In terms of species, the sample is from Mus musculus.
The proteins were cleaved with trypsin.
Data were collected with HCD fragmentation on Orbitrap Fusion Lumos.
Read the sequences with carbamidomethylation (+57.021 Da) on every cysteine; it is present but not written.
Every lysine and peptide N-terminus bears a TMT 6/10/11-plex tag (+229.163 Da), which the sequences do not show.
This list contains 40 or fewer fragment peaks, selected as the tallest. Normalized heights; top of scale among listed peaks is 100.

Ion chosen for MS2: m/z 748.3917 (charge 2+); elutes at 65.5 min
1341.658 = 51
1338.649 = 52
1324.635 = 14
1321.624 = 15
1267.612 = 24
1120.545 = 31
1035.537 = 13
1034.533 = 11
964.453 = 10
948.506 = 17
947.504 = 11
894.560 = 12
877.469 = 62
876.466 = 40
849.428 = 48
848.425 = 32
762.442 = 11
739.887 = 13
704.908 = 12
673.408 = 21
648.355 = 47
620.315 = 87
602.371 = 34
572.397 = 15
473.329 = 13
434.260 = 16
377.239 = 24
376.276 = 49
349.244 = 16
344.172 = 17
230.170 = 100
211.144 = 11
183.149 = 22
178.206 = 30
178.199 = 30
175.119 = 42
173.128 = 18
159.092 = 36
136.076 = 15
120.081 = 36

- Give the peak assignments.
  120.08 (imm(F)), 159.09 (imm(W)), 175.12 (y1), 230.17 (whole tag), 344.17 (y2-NH3), 349.24 (a1), 377.24 (b1), 434.26 (b2), 620.32 (y5), 648.36 (b4), 848.43 (y7), 876.47 (b6), 947.50 (b7), 1034.53 (b8), 1035.54 (b8 13C)

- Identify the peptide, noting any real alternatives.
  {"FGVDLDASTWR": 0.99}

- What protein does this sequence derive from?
  Trifunctional purine biosynthetic protein adenosine-3 (Gart, Q64737), residues 698 to 708.

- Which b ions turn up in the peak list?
  b1, b2, b4, b6, b7 and b8.

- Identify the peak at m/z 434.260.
  Peak at m/z 434.260, assigned b2: the first 2 residues (FG), charge 1+.